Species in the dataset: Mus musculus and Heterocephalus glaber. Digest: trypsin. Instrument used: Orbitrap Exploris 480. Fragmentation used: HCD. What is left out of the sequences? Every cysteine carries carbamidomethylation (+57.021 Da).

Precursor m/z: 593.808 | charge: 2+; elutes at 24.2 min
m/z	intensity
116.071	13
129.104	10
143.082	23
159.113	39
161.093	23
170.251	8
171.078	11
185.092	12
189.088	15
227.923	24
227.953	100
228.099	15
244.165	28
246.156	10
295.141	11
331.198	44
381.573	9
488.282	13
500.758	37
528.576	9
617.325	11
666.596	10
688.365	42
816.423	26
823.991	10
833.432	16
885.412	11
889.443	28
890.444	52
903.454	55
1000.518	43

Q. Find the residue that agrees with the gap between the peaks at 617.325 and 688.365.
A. They sit 71.040 apart, and that matches alanine (A) (residue mass 71.037).

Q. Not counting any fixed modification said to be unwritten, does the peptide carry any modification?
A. The answer is no.

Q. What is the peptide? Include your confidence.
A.
- SVPSQAEIEAR | 99%

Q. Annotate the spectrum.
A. [(159.113, "a2"), (246.156, "y2"), (488.282, "y4"), (500.758, "y9(2+)"), (617.325, "y5"), (688.365, "y6"), (816.423, "y7"), (903.454, "y8"), (1000.518, "y9")]

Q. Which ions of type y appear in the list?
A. y2, y4, y5, y6, y7, y8 and y9.

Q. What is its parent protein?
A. Abscission/NoCut checkpoint regulator (Zfyve19, Q9DAZ9, Mus musculus), residues 117 to 127 (shared; other genes: 2).